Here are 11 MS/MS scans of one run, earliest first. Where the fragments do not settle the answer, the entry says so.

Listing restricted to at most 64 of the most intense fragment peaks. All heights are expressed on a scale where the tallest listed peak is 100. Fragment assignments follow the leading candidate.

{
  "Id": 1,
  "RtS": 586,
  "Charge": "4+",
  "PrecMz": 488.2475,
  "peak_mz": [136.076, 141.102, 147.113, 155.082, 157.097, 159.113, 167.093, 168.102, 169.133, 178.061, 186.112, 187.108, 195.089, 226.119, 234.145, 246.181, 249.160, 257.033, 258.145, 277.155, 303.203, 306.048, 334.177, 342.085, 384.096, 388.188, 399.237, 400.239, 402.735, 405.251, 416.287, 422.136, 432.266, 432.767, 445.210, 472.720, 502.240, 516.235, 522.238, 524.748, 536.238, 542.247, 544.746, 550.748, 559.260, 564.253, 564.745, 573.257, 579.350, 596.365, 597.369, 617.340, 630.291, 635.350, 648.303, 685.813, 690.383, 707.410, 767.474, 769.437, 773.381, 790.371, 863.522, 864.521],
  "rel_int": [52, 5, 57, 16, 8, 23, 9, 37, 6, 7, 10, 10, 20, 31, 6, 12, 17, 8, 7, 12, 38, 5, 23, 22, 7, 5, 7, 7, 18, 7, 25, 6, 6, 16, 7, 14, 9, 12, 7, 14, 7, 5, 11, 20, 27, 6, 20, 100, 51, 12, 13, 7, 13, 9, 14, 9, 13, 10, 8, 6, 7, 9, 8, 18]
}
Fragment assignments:
* 147.113 = y1 +K
* 246.181 = y2 +V
* 303.203 = y3 +G
* 416.287 = y4 +L
* 579.350 = y5 +Y
* 707.410 = y6 +Q
* 402.735 = y7²⁺ +P
* 502.240 = b6
* 472.720 = b10²⁺
* 516.235 = b11²⁺ +S
* 573.257 = b12²⁺ +N
* 685.813 = b14²⁺ +PQ
* 690.383 = y6-NH3
* 564.253 = b12-H2O²⁺
* 564.745 = b12-NH3²⁺
* 157.097 = internal GV
* 226.119 = internal PQ
* 249.160 = internal YL-CO
* 277.155 = internal YL
* 334.177 = internal YLG
* 136.076 = Y immonium
Candidates, best first: {"GGGSSRNGRDSNPQYLGVK at M+1": "99%"}
From protein: Large ribosomal subunit protein bL27 (rpmA, A0A0K2G8Y6)
Location: 6-24

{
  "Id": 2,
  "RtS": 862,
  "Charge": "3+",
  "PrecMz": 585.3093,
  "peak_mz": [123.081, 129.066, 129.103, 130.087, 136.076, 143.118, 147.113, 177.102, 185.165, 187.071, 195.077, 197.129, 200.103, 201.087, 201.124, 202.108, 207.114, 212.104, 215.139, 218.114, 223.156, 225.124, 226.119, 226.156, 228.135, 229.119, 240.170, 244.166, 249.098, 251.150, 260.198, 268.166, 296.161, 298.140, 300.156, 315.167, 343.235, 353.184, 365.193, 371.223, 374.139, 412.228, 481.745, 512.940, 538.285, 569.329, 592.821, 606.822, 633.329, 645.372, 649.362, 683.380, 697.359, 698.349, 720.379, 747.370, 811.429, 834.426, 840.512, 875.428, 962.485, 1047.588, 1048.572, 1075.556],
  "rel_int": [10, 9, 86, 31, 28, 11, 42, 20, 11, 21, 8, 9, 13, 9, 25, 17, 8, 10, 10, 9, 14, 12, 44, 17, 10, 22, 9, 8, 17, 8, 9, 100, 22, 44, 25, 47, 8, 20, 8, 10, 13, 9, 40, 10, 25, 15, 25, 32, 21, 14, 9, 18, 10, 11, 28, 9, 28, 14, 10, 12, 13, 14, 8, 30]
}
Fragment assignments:
* 218.114 = y2 +QA
* 315.167 = y3 +P
* 412.228 = b4
* 697.359 = b7 +VGE
* 834.426 = b8 +H
* 962.485 = b9 +Q
* 481.745 = b9²⁺
* 1075.556 = b10 +L
* 538.285 = b10²⁺
* 606.822 = b11²⁺ +H
* 720.379 = b13²⁺ +IN
* 200.103 = y2-H2O
* 201.087 = y2-NH3
* 298.140 = y3-NH3
* 365.193 = internal HIN
Candidates, best first: {"RTPGVGEHQLHINPQA": "99%"}
Error: +2.3 ppm
Cleavage: one end was not made by the enzyme

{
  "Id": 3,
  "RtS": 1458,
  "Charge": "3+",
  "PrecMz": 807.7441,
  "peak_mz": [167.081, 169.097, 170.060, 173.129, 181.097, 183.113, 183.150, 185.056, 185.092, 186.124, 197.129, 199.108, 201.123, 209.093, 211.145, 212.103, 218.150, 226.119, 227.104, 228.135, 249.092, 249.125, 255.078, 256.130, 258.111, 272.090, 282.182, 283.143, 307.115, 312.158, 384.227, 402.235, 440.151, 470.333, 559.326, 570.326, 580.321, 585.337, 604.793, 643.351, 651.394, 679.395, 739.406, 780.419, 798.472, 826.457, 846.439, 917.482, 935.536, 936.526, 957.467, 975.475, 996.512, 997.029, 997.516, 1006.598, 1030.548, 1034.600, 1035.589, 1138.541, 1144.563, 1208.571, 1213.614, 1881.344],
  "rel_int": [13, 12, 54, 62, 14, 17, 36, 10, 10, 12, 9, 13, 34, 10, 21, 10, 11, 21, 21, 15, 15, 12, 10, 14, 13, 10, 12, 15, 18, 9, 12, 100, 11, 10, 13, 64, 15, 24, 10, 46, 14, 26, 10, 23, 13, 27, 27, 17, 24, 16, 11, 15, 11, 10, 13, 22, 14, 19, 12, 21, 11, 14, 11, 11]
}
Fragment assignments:
* 402.235 = y4
* 570.326 = y6 +PA
* 846.439 = y8 +FE
* 975.475 = y9 +E
* 1138.541 = y10 +Y
* 996.512 = y18²⁺
* 201.123 = b2 +VT
* 585.337 = b5 +EVR
* 739.406 = b7 +PG
* 935.536 = b9 +PV
* 1034.600 = b10 +V
* 384.227 = y4-H2O
* 228.135 = y5-H2O²⁺
* 957.467 = y9-H2O
* 183.113 = b2-H2O
* 312.158 = b3-H2O
* 559.326 = b11-H2O²⁺
* 173.129 = a2
* 226.119 = internal APG
* 256.130 = internal PGT
* 440.151 = internal M[Oxidation]YE
Candidates, best first: {"VTEVRPGPVVTM[Oxidation]YEFEPAPGTK at M+1": "99%"}
From protein: DNA translocase FtsK 2 (ftsK, A0A0K2G7I9)
Location: 338-359

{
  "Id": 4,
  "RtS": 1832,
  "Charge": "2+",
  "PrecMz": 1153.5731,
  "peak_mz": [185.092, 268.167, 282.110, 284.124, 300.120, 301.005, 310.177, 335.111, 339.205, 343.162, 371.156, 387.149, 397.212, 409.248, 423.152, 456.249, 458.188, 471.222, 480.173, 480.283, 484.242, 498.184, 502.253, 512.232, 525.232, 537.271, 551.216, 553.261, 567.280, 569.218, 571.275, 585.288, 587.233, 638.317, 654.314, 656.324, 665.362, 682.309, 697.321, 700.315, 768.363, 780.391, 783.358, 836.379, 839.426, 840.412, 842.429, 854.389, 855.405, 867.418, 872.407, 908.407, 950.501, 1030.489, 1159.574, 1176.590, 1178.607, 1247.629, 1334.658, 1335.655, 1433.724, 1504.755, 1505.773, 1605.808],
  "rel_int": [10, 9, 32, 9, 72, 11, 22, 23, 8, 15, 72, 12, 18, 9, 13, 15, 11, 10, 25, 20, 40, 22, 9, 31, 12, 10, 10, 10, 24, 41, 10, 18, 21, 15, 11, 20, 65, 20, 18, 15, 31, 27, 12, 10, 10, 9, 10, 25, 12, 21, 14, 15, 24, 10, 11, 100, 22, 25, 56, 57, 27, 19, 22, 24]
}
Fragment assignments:
* 310.177 = y2 +YK
* 409.248 = y3 +V
* 480.283 = y4 +A
* 665.362 = y6 +GQ
* 780.391 = y7 +D
* 950.501 = y9 +GI
* 1176.590 = y11 +PE
* 1247.629 = y12 +A
* 1334.658 = y13 +S
* 1433.724 = y14 +V
* 1504.755 = y15 +A
* 1605.808 = y16 +T
* 587.233 = b6
* 700.315 = b7 +L
* 872.407 = b9 +TA
* 1159.574 = y11-NH3
* 498.184 = b5-H2O
* 569.218 = b6-H2O
* 682.309 = b7-H2O
* 783.358 = b8-H2O
* 854.389 = b9-H2O
* 185.092 = internal SP
* 282.110 = internal PSD-H2O
* 284.124 = internal PEG
* 300.120 = internal PSD
* 343.162 = internal GIDG
* 371.156 = internal PSDA
* 387.149 = internal SPSD
* 484.242 = internal PSDAL
* 585.288 = internal PSDALT
* 1335.655 = y13 iso1
Candidates, best first: {"ESPSDALTAVSAPEGIDGQAVYK at M+1": "99%"}
From protein: Serine-glyoxylate transaminase (sgaA, A0A0K2GGS4)
Location: 289-311

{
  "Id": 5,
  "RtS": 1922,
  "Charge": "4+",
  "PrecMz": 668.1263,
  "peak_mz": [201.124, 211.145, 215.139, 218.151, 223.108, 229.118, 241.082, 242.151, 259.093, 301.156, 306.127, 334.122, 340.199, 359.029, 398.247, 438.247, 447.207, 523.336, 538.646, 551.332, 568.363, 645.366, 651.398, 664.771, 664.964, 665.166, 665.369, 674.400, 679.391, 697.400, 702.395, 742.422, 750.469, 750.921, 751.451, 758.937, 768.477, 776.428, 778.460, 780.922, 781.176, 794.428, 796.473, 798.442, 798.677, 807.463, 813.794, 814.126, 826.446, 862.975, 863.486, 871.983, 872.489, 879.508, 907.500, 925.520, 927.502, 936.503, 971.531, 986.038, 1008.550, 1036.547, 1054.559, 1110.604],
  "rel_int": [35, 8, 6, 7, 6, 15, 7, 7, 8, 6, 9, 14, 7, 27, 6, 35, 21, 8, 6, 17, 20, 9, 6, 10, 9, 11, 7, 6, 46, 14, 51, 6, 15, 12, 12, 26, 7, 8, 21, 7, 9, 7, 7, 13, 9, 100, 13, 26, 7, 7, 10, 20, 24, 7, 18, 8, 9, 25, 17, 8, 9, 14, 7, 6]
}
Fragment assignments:
* 674.400 = y5
* 971.531 = y8 +PAE
* 702.395 = y11²⁺ +YIR
* 758.937 = y12²⁺ +I
* 807.463 = y13²⁺ +P
* 538.646 = y13³⁺
* 871.983 = y14²⁺ +E
* 936.503 = y15²⁺ +E
* 986.038 = y16²⁺ +V
* 813.794 = y20³⁺
* 229.118 = b2 +EV
* 697.400 = b6
* 796.473 = b7 +V
* 925.520 = b8 +E
* 1054.559 = b9 +E
* 665.369 = b17³⁺
* 1110.604 = y9-NH3
* 862.975 = y14-H2O²⁺
* 863.486 = y14-NH3²⁺
* 927.502 = y15-H2O²⁺
* 438.247 = b4-H2O
* 551.332 = b5-H2O
* 679.391 = b6-H2O
* 340.199 = b6-H2O²⁺
* 778.460 = b7-H2O
* 907.500 = b8-H2O
* 1036.547 = b9-H2O
* 201.124 = a2
* 768.477 = a7
* 211.145 = internal PI
* 241.082 = internal EE-H2O
* 242.151 = internal IQ
* 259.093 = internal EE
* 814.126 = y20³⁺ iso1
* 872.489 = y14²⁺ iso1
Candidates, best first: {"EVARIQVEEPIYIRPAERVTWL at M+2": "90%"}

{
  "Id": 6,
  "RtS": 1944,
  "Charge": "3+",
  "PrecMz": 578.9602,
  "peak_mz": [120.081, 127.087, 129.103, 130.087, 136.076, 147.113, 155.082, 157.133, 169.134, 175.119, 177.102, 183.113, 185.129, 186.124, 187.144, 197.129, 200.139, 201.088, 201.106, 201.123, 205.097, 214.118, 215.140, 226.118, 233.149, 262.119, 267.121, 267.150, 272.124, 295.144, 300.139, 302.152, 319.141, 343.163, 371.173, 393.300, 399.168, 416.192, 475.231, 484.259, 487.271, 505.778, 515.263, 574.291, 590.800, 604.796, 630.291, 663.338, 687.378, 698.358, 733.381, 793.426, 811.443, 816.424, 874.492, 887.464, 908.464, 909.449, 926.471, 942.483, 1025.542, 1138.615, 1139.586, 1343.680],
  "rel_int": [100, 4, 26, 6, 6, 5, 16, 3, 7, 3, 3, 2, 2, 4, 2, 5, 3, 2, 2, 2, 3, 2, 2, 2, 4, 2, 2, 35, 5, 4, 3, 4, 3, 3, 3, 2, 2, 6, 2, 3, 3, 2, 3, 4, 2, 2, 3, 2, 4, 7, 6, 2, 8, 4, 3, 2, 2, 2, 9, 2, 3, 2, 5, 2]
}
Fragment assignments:
* 233.149 = y2 +TL
* 698.358 = y6
* 811.443 = y7 +L
* 926.471 = y8 +D
* 1025.542 = y9 +V
* 1139.586 = y10 +N
* 1343.680 = y12 +GF
* 295.144 = b2 +FF
* 215.140 = y2-H2O
* 793.426 = y7-H2O
* 908.464 = y8-H2O
* 909.449 = y8-NH3
* 663.338 = y12-H2O²⁺
* 267.150 = a2
* 127.087 = internal PG-CO
* 155.082 = internal PG
* 177.102 = internal GF-CO
* 186.124 = internal NV-CO
* 205.097 = internal GF
* 214.118 = internal NV
* 262.119 = internal FN
* 302.152 = internal FPG
* 319.141 = internal GFN
* 416.192 = internal PGFN
* 515.263 = internal PGFNV
* 630.291 = internal PGFNVD
* 120.081 = F immonium
Candidates, best first: {"FFPGFNVDLGRDHTL": "99%"}
Error: +3.6 ppm
From protein: Large ribosomal subunit protein bL27 (rpmA, A0A0K2G8Y6)
Location: 45-59
Cleavage: one end was not made by the enzyme

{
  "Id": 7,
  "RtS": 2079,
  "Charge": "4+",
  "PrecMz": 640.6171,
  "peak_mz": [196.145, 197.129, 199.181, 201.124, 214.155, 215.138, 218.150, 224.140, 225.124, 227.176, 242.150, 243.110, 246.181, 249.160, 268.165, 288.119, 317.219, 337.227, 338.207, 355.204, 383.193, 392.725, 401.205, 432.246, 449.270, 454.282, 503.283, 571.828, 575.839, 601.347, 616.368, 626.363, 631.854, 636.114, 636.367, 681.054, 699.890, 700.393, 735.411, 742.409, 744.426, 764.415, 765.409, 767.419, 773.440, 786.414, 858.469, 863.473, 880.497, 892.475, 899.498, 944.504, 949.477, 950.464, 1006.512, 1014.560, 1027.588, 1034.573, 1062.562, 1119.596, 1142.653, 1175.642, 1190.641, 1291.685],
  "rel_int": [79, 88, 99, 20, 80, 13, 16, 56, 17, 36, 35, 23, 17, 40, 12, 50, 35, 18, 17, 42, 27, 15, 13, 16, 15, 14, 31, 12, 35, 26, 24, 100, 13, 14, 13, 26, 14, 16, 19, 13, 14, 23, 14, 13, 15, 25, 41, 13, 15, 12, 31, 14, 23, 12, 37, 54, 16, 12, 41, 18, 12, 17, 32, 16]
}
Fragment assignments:
* 246.181 = y2 +VK
* 317.219 = y3 +A
* 432.246 = y4 +D
* 503.283 = y5 +A
* 616.368 = y6 +L
* 744.426 = y7 +Q
* 858.469 = y8 +N
* 1014.560 = y10 +GV
* 1142.653 = y11 +K
* 571.828 = y11²⁺
* 681.054 = y20³⁺
* 735.411 = y21³⁺ +Y
* 242.150 = b2 +QL
* 224.140 = b2-H2O
* 225.124 = b2-NH3
* 337.227 = b3-H2O
* 338.207 = b3-NH3
* 699.890 = b13-H2O²⁺
* 899.498 = b17-NH3²⁺
* 214.155 = a2
* 288.119 = internal SEA
* 700.393 = b13-H2O²⁺ iso1
Candidates, best first: {"QLLYSEAARASILKGVNQLADAVK at M+1": "99%"}
From protein: Chaperonin GroEL (groEL, A0A0K2G9S5)
Location: 4-27

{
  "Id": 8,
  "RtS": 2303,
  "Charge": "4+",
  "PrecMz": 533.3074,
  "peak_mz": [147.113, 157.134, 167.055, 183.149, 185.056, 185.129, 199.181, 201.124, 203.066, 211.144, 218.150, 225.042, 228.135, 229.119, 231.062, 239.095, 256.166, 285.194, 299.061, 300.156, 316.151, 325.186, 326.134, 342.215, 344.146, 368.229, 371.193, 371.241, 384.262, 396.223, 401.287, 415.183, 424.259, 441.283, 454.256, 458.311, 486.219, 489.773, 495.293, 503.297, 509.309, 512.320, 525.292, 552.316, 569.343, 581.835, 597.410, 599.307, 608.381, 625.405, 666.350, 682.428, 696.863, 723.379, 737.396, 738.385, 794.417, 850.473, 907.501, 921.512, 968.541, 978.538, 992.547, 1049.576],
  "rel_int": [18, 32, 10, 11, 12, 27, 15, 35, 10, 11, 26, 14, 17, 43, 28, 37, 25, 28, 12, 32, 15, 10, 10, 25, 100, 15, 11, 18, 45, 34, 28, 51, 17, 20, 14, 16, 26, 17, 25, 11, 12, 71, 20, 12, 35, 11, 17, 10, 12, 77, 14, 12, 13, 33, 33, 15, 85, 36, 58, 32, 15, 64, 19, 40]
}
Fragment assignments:
* 147.113 = y1 +K
* 218.150 = y2 +A
* 723.379 = y5 +YRE[Carbamidomethyl]
* 794.417 = y6 +A
* 907.501 = y7 +L
* 454.256 = y7²⁺
* 978.538 = y8 +A
* 489.773 = y8²⁺
* 1049.576 = y9 +A
* 525.292 = y9²⁺
* 581.835 = y10²⁺ +L
* 696.863 = y12²⁺ +DD
* 285.194 = b3 +KGV
* 384.262 = b4 +V
* 512.320 = b5 +Q
* 625.405 = b6 +I
* 968.541 = b9 +LDD
* 992.547 = b18²⁺
* 201.124 = y2-NH3
* 495.293 = b5-NH3
* 608.381 = b6-NH3
* 597.410 = a6
* 157.134 = internal LA-CO
* 185.129 = internal LA
* 203.066 = internal DD-CO
* 228.135 = internal VQ
* 229.119 = internal LD
* 231.062 = internal DD
* 256.166 = internal GVV
* 300.156 = internal DLA
* 344.146 = internal LDD
* 371.193 = internal DLAA
* 415.183 = internal DDLA
Candidates, best first: {"KGVVQILDDLAALAYRE[Carbamidomethyl]AK": "60%", "something else": "40%"}

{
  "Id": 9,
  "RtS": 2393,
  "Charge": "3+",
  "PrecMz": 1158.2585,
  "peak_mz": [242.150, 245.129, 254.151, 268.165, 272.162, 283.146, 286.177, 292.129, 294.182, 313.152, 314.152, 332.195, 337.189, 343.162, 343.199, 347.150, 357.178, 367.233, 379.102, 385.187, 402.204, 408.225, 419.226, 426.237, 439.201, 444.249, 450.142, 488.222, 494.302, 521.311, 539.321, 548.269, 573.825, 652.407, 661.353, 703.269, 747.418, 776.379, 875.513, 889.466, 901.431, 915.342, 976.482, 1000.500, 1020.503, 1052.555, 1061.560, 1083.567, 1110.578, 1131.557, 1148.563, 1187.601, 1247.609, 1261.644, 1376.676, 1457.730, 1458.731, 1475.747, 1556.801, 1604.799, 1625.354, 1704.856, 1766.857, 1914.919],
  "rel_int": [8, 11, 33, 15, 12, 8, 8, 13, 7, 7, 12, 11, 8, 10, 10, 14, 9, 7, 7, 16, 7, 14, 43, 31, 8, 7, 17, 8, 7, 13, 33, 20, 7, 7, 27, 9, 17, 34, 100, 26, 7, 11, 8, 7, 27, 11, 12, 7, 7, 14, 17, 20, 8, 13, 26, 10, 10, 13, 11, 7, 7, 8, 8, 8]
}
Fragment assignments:
* 332.195 = y3 +NAK
* 419.226 = y4 +S
* 548.269 = y5 +E
* 661.353 = y6 +L
* 776.379 = y7 +D
* 889.466 = y8 +I
* 1020.503 = y9 +M
* 1148.563 = y10 +Q
* 1261.644 = y11 +L
* 1376.676 = y12 +D
* 1475.747 = y13 +V
* 1766.857 = y15 +YQ
* 272.162 = b3 +GTI
* 343.199 = b4 +A
* 444.249 = b5 +T
* 402.204 = y4-NH3
* 1458.731 = y13-NH3
* 254.151 = b3-H2O
* 426.237 = b5-H2O
* 539.321 = b6-H2O
* 652.407 = b7-H2O
* 242.150 = internal LQ
* 268.165 = internal TIA-H2O
* 286.177 = internal TIA
* 292.129 = internal YQ
* 343.162 = internal QVD
* 357.178 = internal DLQ
* 439.201 = internal FYQ
* 488.222 = internal DLQM
Candidates, best first: {"GTIATILDEADGTKAVFYQVDLQMIDLESNAK at M+3": "90%", "GTIATILDEADGTKAVFYQ[Deamidated]VDLQMIDLESNAK at M+2": "5%"}
From protein: Penicillin-binding protein activator LpoB (NITMOv2_3177, A0A0K2GF46)
Location: 153-184

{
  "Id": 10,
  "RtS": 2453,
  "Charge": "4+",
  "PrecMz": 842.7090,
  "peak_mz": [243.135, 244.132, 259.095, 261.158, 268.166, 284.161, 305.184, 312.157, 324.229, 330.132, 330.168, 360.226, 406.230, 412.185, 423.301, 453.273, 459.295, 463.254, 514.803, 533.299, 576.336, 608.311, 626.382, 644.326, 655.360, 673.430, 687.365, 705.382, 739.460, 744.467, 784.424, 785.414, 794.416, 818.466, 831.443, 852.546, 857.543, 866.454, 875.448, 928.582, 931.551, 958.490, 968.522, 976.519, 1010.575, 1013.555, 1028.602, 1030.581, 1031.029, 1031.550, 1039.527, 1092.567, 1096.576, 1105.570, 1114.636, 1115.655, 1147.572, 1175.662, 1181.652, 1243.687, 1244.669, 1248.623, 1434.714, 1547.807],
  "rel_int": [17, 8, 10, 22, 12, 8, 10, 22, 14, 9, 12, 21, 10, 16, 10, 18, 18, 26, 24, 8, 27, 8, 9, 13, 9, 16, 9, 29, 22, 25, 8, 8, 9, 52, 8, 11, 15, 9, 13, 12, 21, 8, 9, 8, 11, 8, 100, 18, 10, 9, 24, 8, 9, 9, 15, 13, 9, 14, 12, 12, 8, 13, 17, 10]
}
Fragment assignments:
* 305.184 = y3 +SAK
* 406.230 = y4 +T
* 463.254 = y5 +G
* 576.336 = y6 +I
* 705.382 = y7 +E
* 818.466 = y8 +L
* 931.551 = y9 +I
* 1028.602 = y10 +P
* 514.803 = y10²⁺
* 1175.662 = y11 +F
* 644.326 = b6
* 1039.527 = b19²⁺
* 968.522 = b26³⁺
* 687.365 = y7-H2O
* 412.185 = b4-H2O
* 243.135 = internal LE
* 244.132 = internal KD
* 312.157 = internal DTI-H2O
* 324.229 = internal PIL
* 330.168 = internal DTI
* 453.273 = internal PILE
Candidates, best first: {"EGKDTISVTGNVLRDYLTDLFPILEIGTSAK at M+2": "85%", "EGKDTISVTGN[Deamidated]VLRDYLTDLFPILEIGTSAK at M+1": "5%"}
From protein: Isocitrate dehydrogenase [NADP] (idh, A0A0K2G8E9)
Location: 535-565

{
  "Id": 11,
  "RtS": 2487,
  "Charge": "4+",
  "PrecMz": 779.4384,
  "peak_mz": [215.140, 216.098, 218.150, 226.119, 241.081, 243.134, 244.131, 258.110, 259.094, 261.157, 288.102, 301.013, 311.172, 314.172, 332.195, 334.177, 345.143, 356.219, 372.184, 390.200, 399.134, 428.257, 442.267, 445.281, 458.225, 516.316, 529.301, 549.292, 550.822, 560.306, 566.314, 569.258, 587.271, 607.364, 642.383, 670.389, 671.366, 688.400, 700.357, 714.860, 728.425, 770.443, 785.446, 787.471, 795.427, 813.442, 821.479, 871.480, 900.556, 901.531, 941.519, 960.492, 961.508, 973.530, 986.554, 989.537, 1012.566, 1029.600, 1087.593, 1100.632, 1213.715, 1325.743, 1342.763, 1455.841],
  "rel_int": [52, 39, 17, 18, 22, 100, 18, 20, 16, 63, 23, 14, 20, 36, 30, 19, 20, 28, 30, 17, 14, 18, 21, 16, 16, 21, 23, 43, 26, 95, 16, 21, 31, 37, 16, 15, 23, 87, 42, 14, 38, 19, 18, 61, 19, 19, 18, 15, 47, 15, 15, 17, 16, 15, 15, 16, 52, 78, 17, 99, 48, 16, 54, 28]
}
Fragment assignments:
* 261.157 = y2 +NK
* 390.200 = y3 +E
* 560.306 = y5 +GL
* 688.400 = y6 +K
* 787.471 = y7 +V
* 900.556 = y8 +L
* 1029.600 = y9 +E
* 1100.632 = y10 +A
* 550.822 = y10²⁺
* 1213.715 = y11 +L
* 607.364 = y11²⁺
* 1342.763 = y12 +E
* 1455.841 = y13 +L
* 728.425 = y13²⁺
* 821.479 = y15²⁺ +SV
* 458.225 = b4
* 587.271 = b5 +E
* 700.357 = b6 +L
* 813.442 = b7 +I
* 1012.566 = b9 +KA
* 671.366 = b12²⁺ +IES
* 244.131 = y2-NH3
* 372.184 = y3-H2O
* 670.389 = y6-H2O
* 770.443 = y7-NH3
* 442.267 = y8-NH3²⁺
* 1325.743 = y12-NH3
* 311.172 = b3-H2O
* 569.258 = b5-H2O
* 795.427 = b7-H2O
* 785.446 = a7
* 215.140 = internal EL-CO
* 216.098 = internal SQ
* 241.081 = internal EE-H2O
* 243.134 = internal EL
* 258.110 = internal QE
* 259.094 = internal EE
* 314.172 = internal AIE
* 345.143 = internal SQE
* 356.219 = internal ELI
Candidates, best first: {"LSQEELIKAIESMSVLELAELVKGLENK at M+1": "99%"}
From protein: Multifunctional fusion protein (rplJL, A0A0K2G9H7)
Location: 186-213

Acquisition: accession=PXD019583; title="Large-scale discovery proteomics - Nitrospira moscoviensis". Source organism: Nitrospira moscoviensis. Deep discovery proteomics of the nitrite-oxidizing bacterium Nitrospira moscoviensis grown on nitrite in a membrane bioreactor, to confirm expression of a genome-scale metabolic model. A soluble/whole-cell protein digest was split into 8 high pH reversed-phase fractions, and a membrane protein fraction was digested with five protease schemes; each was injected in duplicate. Recorded for this sample: strain: M-1; genome: NZ_CP011801.1; material: cells; medium: NOB mineral salts medium with nitrite; setting: membrane bioreactor, steady state; extract: membrane protein fraction (DDM solubilised). The proteins underwent trypsin digestion. For these measurements the instrument was Q Exactive.